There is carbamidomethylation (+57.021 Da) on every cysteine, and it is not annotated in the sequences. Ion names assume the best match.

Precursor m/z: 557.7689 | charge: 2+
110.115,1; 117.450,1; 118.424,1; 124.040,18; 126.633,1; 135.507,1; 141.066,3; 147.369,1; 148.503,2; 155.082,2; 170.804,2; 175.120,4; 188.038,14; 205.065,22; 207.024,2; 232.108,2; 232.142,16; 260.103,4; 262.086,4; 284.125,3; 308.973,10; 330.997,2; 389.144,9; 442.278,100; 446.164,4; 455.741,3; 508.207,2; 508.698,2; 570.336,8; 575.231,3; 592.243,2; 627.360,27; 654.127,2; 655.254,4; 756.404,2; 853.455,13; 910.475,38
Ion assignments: y1 at 175.120 | y2 at 232.142 | y4 at 442.278 | y5 at 570.336 | y6 at 627.360 | y7 at 756.404 | y8 at 853.455 | y9 at 910.475 | y9++ at 455.741 | b2 at 205.065 | b3 at 262.086 | b2-CH4SO at 141.066 | b7-H2O at 655.254 | int. GP at 155.082 | int. GPE at 284.125
Leading candidate: GM[+15.9949]GPEGQPLGR
Confidence in the match: near certain, 99%
Alternative assignments: none found
PTMs: oxidation on M2; Elemental formula: C45H75N15O16S; Calculated monoisotopic mass: 1113.5237 Da; Error: -0.4 ppm; Explained intensity: 74%; Precursor neutral mass: 1113.523 Da

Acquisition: Sample: Homo sapiens. Fragmentation mode: HCD.